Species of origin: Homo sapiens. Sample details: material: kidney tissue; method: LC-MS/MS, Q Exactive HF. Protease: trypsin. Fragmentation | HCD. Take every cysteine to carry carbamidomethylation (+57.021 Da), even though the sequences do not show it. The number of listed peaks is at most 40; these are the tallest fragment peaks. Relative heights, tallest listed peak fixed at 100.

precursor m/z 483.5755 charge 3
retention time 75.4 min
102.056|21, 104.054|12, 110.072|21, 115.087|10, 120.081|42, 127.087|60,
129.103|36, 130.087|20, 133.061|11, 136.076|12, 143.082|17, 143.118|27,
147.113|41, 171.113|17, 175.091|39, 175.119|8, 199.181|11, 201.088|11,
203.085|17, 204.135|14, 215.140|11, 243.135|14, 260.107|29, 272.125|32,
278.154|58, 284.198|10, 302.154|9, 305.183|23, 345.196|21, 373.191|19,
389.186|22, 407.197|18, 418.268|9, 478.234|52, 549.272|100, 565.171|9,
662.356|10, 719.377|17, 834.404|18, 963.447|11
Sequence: AMGLLEN[Deamidated]GLAAEMK, probability 0.99
Mods: deamidation on N7; Elemental formula: C61H105N15O21S2; Error: -0.3 ppm; Share of listed intensity explained: 77%; Backbone bonds with an ion: 12 of 13; Protein: Barttin (BSND, Q8WZ55); Position in protein: 77-90; Protein's organism: Homo sapiens
Annotation:
m/z 102.056: Imm-E
m/z 104.054: Imm-M
m/z 115.087: internal AA-CO
m/z 129.103: y(1)-H2O
m/z 130.087: y(1)-NH3
m/z 143.082: internal AA
m/z 143.118: internal GL-CO
m/z 147.113: y(1)
m/z 171.113: internal GL
m/z 175.091: a(2)
m/z 201.088: internal AE
m/z 203.085: b(2)
m/z 215.140: internal LE-CO
m/z 243.135: internal LE
m/z 260.107: b(3)
m/z 272.125: internal AAE
m/z 278.154: y(2)
m/z 284.198: internal GLL
m/z 302.154: internal MGL
m/z 345.196: a(4)
m/z 373.191: b(4)
m/z 389.186: y(3)-H2O
m/z 407.197: y(3)
m/z 478.234: y(4)
m/z 549.272: y(5)
m/z 662.356: y(6)
m/z 719.377: y(7)
m/z 834.404: y(8)
m/z 963.447: y(9)